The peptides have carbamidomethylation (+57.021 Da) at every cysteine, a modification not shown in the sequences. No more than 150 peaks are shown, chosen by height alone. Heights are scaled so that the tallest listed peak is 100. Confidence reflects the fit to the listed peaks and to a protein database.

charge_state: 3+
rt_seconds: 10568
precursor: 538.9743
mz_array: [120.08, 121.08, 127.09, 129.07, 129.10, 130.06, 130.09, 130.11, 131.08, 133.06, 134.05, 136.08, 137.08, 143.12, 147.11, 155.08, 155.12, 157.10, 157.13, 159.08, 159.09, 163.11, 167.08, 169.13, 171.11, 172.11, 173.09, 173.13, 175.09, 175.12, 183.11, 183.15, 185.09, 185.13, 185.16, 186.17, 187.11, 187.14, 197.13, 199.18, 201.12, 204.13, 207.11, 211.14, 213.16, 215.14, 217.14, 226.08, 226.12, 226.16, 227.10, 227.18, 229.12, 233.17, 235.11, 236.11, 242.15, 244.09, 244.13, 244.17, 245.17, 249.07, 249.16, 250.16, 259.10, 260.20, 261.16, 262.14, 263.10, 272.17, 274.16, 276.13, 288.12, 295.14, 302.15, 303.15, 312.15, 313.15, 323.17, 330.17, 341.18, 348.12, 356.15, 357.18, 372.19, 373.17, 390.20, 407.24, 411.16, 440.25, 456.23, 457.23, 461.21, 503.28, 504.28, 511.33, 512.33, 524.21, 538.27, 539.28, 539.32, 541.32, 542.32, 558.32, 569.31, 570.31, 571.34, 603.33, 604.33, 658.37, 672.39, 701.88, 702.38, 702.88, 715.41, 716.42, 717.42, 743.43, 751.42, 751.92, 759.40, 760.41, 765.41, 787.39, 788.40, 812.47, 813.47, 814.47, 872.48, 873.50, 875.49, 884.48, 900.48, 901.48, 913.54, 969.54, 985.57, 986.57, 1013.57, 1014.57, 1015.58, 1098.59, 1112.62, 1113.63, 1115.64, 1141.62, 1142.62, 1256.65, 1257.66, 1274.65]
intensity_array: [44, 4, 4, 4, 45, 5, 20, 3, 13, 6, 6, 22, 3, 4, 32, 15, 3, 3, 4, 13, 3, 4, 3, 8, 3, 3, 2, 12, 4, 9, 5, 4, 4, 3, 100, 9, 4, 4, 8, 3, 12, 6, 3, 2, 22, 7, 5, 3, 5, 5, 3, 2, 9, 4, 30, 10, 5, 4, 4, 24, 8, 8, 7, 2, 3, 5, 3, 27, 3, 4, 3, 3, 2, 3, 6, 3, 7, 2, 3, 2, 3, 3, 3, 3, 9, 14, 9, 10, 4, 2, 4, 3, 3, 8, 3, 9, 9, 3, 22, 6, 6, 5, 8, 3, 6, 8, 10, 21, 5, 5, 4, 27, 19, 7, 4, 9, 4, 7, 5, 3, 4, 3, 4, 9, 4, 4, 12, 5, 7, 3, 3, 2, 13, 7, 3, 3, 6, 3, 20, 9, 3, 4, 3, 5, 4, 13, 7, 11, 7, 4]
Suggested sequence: LVSAETLREILQDK (99%)
Modified residues: none; Elemental formula: C70H123N19O24; Calculated mass: 1613.8988 Da; Intensity explained: 33%; Backbone bonds with an ion: 8 of 13; From protein: DNA polymerase subunit gamma-2 (POLG2, Q9UHN1); Location: 147-160; Organism: Homo sapiens
Assignments: y1 = 147.11, y2 = 262.14, y3 = 390.20, y4 = 503.28, y9 = 1115.64, y9²⁺ = 558.32, y11²⁺ = 658.37, y12²⁺ = 701.88, y13²⁺ = 751.42, b2 = 213.16, b10 = 1112.62, y1-H2O = 129.10, y1-NH3 = 130.09, y2-H2O = 244.13, y3-H2O = 372.19, y3-NH3 = 373.17, y7-NH3 = 884.48, a2 = 185.16, internal-SAE = 288.12, internal-LQD = 357.18, y1-H2O+i = 130.11, a2+i = 186.17, y4+i = 504.28, y12²⁺+i = 702.38, y12²⁺+2i = 702.88, y13²⁺+i = 751.92

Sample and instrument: The sample material stems from Homo sapiens. Recorded for this sample: material: cell line; strain: OVCAR3. The protease used was trypsin. The fragments were produced by HCD.